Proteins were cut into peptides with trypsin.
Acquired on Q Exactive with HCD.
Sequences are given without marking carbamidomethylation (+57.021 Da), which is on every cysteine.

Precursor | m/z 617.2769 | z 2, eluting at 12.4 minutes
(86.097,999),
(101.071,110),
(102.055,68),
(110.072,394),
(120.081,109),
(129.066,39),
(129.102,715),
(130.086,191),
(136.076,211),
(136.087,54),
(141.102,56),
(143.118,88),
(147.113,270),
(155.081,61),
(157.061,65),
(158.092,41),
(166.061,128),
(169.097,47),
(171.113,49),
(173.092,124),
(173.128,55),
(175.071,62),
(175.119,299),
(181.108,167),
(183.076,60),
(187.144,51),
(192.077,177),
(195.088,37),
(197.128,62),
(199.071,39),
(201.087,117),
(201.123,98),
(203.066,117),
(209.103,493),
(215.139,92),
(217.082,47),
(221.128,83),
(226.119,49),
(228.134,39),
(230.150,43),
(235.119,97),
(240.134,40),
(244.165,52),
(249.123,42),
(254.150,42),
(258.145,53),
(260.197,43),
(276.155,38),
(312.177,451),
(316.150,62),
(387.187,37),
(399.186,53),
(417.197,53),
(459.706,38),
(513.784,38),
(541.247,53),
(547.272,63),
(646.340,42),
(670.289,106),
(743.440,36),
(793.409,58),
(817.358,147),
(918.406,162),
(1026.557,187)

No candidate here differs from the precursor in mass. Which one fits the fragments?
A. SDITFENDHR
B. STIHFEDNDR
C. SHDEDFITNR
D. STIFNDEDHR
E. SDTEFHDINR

Option A.

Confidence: 0.99
Fragment matches: 86.097 [imm L/I], 312.177 [y2], 110.072 [imm H], 175.119 [y1], 918.406 [y7], 817.358 [y6], 203.066 [b2], 120.081 [imm F], 670.289 [y5], 102.055 [imm E], 316.150 [b3], 175.071 [a2], 417.197 [b4], 399.186 [b4-H2O], 541.247 [y4], 158.092 [y1-NH3], 459.706 [y7²⁺]